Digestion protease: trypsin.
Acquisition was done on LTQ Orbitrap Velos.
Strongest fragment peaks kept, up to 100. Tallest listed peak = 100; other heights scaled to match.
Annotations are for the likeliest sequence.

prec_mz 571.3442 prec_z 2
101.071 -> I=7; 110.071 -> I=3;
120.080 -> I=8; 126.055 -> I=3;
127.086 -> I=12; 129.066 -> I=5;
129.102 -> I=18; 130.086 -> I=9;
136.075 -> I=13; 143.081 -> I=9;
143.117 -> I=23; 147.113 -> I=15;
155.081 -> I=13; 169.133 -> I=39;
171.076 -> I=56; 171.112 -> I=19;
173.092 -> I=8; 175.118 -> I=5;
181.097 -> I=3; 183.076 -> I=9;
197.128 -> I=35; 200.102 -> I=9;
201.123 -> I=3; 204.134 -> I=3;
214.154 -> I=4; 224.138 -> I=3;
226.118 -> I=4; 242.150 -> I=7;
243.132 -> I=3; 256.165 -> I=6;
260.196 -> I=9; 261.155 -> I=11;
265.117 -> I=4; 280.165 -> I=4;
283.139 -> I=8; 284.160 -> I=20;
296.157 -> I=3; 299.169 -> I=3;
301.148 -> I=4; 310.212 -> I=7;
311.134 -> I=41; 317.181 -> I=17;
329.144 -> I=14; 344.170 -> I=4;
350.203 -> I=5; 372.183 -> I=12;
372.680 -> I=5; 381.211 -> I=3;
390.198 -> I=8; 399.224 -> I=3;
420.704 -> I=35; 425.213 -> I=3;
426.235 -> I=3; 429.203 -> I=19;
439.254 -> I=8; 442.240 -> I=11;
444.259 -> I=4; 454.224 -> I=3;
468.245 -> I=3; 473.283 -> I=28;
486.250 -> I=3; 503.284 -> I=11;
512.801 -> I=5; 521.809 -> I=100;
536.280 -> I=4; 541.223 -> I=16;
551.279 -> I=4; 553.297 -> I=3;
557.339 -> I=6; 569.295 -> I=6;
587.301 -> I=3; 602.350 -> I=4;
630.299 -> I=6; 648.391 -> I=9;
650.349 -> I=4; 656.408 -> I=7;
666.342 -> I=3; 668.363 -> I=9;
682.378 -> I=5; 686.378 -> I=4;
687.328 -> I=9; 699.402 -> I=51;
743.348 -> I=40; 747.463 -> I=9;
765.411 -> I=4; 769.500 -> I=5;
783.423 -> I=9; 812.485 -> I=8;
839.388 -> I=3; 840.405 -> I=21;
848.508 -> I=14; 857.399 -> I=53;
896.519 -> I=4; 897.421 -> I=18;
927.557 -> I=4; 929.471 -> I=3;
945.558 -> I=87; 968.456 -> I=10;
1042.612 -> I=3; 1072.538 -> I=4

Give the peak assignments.
y1 +K 147.113, y2 +L 260.196, y6 648.391, y7 +V 747.463, y8 +T 848.508, y9 +P 945.558, y9++ 473.283, y10 +P 1042.612, y10++ 521.809, b2 +VP 197.128, b7 682.378, b8 +T 783.423, y1-H2O 129.102, y1-NH3 130.086, y9-H2O 927.557, y10-H2O++ 512.801, b8-H2O 765.411, a2 169.133, int PPT 296.157, int PTVT 399.224, int PTVTST 587.301

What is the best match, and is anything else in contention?
#1 VPPTVTSTVLK 0.99

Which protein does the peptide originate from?
Collagen alpha-1(XII) chain (COL12A1, Q99715), residues 1043 to 1053.

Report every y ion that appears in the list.
y1, y2, y6, y7, y8, y9 and y10.

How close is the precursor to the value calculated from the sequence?
m/z calculated: 571.3450. Resulting error: -1.4 ppm.

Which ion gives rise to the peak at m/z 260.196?
The annotation at m/z 260.196 is y2, which stands for the last 2 residues (LK), charge 1+.